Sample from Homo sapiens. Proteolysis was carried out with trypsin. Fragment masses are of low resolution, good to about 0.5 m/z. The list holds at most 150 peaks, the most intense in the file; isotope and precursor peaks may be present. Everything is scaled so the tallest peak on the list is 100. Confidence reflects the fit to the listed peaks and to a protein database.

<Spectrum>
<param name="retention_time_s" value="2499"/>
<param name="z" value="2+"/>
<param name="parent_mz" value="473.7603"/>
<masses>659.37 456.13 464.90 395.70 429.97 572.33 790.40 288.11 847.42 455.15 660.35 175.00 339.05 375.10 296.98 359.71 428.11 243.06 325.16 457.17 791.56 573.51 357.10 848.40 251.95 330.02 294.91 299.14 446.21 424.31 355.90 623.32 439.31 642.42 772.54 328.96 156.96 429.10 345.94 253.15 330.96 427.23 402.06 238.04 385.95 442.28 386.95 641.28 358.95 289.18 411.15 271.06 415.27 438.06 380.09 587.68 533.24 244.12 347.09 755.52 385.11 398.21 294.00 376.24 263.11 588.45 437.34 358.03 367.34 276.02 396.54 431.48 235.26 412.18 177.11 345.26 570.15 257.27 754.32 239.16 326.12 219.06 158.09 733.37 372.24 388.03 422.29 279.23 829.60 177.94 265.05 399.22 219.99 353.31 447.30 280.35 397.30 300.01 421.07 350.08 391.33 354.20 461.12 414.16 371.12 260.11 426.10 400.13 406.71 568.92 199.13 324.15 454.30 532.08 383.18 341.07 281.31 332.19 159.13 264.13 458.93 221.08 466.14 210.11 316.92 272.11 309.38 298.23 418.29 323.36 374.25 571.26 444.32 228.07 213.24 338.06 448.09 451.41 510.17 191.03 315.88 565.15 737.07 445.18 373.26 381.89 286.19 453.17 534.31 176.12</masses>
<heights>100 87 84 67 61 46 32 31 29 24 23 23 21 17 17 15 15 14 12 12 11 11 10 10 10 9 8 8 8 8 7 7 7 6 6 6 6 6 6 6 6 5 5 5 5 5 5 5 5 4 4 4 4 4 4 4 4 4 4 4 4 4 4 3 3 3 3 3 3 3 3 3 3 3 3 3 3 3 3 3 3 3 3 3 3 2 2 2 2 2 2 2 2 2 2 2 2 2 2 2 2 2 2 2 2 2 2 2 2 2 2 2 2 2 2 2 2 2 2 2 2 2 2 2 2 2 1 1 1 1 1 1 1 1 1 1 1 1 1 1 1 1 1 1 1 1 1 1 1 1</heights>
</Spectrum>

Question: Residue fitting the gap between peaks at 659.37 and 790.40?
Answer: The gap comes to 131.03. The residue that fits is methionine (M), residue mass 131.04.

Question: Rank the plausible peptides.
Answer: VGMSVNALR (almost certain)

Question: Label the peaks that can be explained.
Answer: 175.00 = y1 | 572.33 = y5 | 659.37 = y6 | 790.40 = y7 | 395.70 = y7++ | 847.42 = y8 | 375.10 = b4 | 357.10 = b4-H2O | 446.21 = a5 | 288.11 = b3 or y2 | 464.90 = precursor-H2O++ | 358.03 = b4-H2O isotope | 376.24 = b4 isotope | 573.51 = y5 isotope | 660.35 = y6 isotope | 791.56 = y7 isotope | 848.40 = y8 isotope